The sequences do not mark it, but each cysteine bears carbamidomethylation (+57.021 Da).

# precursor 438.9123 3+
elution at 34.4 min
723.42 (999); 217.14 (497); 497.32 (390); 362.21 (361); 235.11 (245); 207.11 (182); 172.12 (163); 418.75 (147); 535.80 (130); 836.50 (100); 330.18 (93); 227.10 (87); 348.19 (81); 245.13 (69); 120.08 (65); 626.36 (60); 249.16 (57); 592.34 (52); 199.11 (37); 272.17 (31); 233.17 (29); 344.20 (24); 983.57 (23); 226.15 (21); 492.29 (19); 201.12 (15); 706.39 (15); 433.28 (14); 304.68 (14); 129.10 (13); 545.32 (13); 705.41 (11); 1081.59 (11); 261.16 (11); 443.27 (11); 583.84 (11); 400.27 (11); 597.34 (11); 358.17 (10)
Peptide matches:
1. MLSFLPEPKPR 99%
Modifications: none; Formula: C61H99N15O15S; Monoisotopic mass: 1313.7166 Da; Mass error: -1.1 ppm; Explained intensity: 93%; Bonds covered: 9 of 10; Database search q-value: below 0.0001; Organism: Ferrimicrobium acidiphilum; Observed mass: 1313.715 Da
Marked peaks:
  723.42 y6
  217.14 a2
  497.32 y4
  362.21 y6^2
  235.11 internal SF
  207.11 internal SF-CO
  418.75 y7^2
  535.80 y9^2
  836.50 y7
  330.18 internal LSF-H2O
  227.10 internal PE
  348.19 internal LSF
  245.13 b2
  120.08 imm(F)
  626.36 y5
  249.16 y4^2
  592.34 y10^2
  199.11 internal PE-CO
  272.17 y2
  233.17 internal FL-CO
  983.57 y8
  226.15 internal PK
  492.29 y8^2
  201.12 internal LS
  706.39 y6-NH3
  304.68 y5-H2O^2
  705.41 y6-H2O
  261.16 internal FL
  400.27 y3

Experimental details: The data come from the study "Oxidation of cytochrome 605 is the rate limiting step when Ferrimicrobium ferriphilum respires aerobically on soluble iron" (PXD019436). Source organism: Ferrimicrobium acidiphilum DSM 19497. Sample details: strain: DSM 19497; material: cells. Enzyme: trypsin. Mass spectrometer Orbitrap Fusion, fragmentation HCD.